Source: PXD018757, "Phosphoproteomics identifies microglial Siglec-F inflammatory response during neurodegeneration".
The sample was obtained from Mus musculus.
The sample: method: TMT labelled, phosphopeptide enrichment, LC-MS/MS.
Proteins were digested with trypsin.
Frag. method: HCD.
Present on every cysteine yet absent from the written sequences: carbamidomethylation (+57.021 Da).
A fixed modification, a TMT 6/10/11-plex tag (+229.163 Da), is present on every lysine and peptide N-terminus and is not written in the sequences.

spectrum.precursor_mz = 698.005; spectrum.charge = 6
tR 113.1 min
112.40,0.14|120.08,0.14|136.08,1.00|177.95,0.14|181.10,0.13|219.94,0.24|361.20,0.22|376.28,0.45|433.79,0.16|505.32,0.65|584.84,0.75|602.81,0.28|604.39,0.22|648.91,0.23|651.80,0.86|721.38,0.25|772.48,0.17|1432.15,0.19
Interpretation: GHDLS[+79.9663]PLASDILTNTSGSMDEGDDYLPPTTPAVEK via the M+1 peak
Probability: 0.55
Labelled peaks:
* 376.28 = y1 +K
* 505.32 = y2 +E
* 604.39 = y3 +V
* 772.48 = y5 +PA
* 584.84 = y9^2
* 651.80 = b10^2
* 721.38 = b5-H3PO4
* 361.20 = b5-H3PO4^2
* 602.81 = b10-H3PO4^2
* 136.08 = imm Y